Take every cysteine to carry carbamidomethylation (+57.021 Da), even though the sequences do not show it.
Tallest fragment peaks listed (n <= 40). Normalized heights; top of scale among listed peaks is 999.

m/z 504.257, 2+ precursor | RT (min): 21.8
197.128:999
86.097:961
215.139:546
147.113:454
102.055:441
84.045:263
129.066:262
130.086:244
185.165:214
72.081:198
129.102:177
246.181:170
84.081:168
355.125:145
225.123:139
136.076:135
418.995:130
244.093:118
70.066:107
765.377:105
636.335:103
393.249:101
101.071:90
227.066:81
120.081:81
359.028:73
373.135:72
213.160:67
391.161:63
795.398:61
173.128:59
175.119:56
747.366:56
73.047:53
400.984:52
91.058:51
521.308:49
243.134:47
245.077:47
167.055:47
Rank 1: EIEDQFVK (99%)
Formula: C45H70N10O16
Theoretical neutral mass: 1006.4971 Da
Share of listed intensity explained: 68%
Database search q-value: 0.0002
From protein: ATP synthase subunit alpha (atpA, B6EHT9)
Protein positions: 495-502
Organism: Aliivibrio salmonicida
Measured neutral mass: 1006.499 Da
Order not fixed by the main ion series: E1-I2
Interpreted peaks: 72.081 (imm(V)), 84.045 (imm(E-H2O)), 84.081 (imm(K-NH3)), 86.097 (imm(L/I)), 101.071 (imm(Q)), 102.055 (a1), 120.081 (imm(F)), 129.102 (y1-H2O), 130.086 (y1-NH3), 147.113 (y1), 215.139 (a2), 225.123 (b2-H2O), 227.066 (ED-H2O internal), 243.134 (b2), 244.093 (DQ internal), 245.077 (ED internal), 246.181 (y2), 355.125 (EDQ-H2O internal), 373.135 (EDQ internal), 391.161 (DQF internal), 393.249 (y3), 521.308 (y4), 636.335 (y5), 747.366 (y6-H2O), 765.377 (y6)

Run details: The sample originates from Aliivibrio salmonicida LFI1238. The proteins were cleaved with trypsin. The peptide ions were fragmented by HCD; the mass spectrometer was Q Exactive.